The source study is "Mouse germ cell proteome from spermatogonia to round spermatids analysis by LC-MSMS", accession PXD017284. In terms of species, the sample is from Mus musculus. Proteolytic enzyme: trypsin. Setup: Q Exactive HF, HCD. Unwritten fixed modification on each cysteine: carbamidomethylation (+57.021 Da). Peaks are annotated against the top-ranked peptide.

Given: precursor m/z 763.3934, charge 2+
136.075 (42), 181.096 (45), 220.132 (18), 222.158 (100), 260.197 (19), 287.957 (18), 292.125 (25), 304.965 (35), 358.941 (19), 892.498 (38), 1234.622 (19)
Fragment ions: 892.498 [y7] | 292.125 [b2 +YQ] | 136.075 [imm(Y)]
First choice: YQINDKPHNQIR
Estimated confidence: 60%
Other contenders: anything else [40%]